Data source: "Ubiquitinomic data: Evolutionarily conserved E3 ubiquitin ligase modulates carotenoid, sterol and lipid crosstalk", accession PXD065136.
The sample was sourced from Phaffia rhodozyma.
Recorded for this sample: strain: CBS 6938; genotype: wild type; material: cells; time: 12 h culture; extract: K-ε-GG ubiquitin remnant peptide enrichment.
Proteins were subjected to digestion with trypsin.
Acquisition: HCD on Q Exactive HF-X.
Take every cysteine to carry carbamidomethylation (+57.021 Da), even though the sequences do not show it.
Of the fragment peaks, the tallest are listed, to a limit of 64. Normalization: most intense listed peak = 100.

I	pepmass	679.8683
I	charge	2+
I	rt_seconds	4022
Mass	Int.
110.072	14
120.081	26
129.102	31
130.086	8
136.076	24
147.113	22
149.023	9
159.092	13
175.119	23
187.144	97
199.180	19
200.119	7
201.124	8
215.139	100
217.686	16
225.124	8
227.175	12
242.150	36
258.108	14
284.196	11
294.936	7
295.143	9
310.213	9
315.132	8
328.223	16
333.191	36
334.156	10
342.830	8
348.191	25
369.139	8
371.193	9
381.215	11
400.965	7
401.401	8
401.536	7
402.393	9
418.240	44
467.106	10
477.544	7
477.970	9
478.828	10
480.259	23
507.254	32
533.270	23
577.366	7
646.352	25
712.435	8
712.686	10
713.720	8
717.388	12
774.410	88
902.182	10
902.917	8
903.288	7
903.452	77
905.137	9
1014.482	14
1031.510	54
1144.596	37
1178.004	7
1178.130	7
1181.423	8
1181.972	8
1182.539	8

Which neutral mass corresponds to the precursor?
The neutral mass is 1357.722 Da, from (m/z − 1.00728) × 2.

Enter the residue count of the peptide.
Peptide length = 13 residues.

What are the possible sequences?
TLLQEGALDGSVR
Match probability: 0.99
Close rivals: nothing close

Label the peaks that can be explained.
215.139 b2 | 187.144 a2 | 774.410 y8 | 903.452 y9 | 1031.510 y10 | 418.240 y4 | 1144.596 y11 | 242.150 int(LQ) | 507.254 y10-H2O^2 | 646.352 y6 | 533.270 y5 | 175.119 y1 | 199.180 int(LL-CO) | 328.223 b3 | 1014.482 y10-NH3 | 258.108 int(QE) | 717.388 y7 | 227.175 int(LL) | 310.213 b3-H2O | 371.193 int(LQE) | 315.132 int(QEG)

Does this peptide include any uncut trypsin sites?
Missed cleavages: none.

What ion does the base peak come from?
The annotation at m/z 215.139 is b2, which stands for the first 2 residues (TL), charge 1+.

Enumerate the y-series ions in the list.
y1, y4, y5, y6, y7, y8, y9, y10 and y11.